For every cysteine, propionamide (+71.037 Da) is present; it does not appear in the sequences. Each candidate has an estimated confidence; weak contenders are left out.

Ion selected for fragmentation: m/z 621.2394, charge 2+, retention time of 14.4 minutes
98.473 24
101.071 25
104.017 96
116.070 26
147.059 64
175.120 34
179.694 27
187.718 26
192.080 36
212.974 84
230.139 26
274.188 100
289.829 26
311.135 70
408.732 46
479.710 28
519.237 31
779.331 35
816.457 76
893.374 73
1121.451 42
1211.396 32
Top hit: CCNSCEDVR, probability 99%
PTMs: only the fixed ones | Elemental formula: C45H76N16O19S3 | Monoisotopic mass: 1240.4635 Da | Bonds covered: 4 of 8 | Source protein: Endoplasmic reticulum-Golgi intermediate compartment protein 3 (ERGIC3, Q5EAE0) | Residues: 155-163 | Precursor neutral mass: 1240.464 Da | Order not shown by the fragments: S4-D7
Peak assignments:
a1	147.059
y1	175.120
y2	274.188
y6	779.331
y7	893.374

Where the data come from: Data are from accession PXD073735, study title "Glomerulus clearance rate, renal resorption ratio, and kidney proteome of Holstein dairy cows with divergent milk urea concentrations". Organism of origin: Bos taurus. Sample details: strain: German Holstein; material: kidney cortex and medulla; medium: total mixed ration, 15% crude protein. The sample was digested using trypsin. Instrument = Q Exactive HF.